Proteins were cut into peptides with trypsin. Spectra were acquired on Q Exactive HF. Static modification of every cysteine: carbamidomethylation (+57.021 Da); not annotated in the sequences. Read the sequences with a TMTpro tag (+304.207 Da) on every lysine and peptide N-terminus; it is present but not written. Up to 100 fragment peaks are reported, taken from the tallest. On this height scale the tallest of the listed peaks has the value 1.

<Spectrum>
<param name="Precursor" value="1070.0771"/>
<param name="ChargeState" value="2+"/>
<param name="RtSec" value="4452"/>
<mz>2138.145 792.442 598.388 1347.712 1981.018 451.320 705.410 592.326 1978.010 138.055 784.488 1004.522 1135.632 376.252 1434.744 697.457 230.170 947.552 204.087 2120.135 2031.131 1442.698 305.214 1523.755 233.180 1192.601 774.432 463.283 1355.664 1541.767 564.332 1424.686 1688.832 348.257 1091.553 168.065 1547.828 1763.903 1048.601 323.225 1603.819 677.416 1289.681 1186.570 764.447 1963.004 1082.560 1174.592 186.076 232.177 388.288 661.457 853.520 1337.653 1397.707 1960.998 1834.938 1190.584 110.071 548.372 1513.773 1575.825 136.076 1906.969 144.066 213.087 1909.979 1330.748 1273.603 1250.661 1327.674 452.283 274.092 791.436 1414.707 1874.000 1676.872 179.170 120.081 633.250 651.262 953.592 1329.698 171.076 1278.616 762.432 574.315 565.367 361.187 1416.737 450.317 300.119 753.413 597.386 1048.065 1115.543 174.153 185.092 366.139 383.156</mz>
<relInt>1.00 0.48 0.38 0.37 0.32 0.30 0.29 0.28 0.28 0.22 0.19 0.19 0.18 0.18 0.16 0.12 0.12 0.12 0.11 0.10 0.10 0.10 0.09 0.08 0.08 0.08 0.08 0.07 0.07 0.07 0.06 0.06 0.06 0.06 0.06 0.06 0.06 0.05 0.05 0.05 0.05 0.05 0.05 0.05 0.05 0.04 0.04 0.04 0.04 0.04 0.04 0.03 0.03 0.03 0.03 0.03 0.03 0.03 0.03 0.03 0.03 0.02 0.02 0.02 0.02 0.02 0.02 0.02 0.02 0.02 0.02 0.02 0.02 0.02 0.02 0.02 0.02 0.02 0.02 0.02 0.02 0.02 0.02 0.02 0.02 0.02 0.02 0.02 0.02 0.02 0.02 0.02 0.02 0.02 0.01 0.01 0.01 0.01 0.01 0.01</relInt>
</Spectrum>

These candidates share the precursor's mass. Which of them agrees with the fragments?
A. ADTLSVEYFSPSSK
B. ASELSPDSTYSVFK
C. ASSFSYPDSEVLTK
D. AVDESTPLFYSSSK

Choice B (ASELSPDSTYSVFK). b and y ions matched to peaks: 11 for A, 25 for B, 6 for C and 6 for D.

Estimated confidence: 99%
Peak labels: {"imm F": 120.081, "imm Y": 136.076, "internal-SP": 185.092, "internal-PD": 213.087, "internal-SPD": 300.119, "cleaved tag": 305.214, "a_1": 348.257, "b_1": 376.252, "y_1": 451.320, "b_2": 463.283, "a_3": 564.332, "b_3-H2O": 574.315, "b_3": 592.326, "y_2": 598.388, "internal-PDSTYS": 651.262, "a_4": 677.416, "y_3": 697.457, "b_4": 705.410, "a_5": 764.447, "y_4": 784.488, "b_5": 792.442, "y_5": 947.552, "b_7": 1004.522, "y_6": 1048.601, "b_8": 1091.553, "y_7": 1135.632, "b_9-H2O": 1174.592, "b_9": 1192.601, "y_8": 1250.661, "a_10": 1327.674, "y_9-H2O": 1329.698, "b_10-H2O": 1337.653, "y_9": 1347.712, "b_10": 1355.664, "a_11": 1414.707, "y_10-H2O": 1416.737, "b_11-H2O": 1424.686, "y_10": 1434.744, "b_11": 1442.698, "a_12": 1513.773, "b_12-H2O": 1523.755, "b_12": 1541.767, "y_11": 1547.828, "y_12": 1676.872, "b_13": 1688.832, "y_13": 1763.903}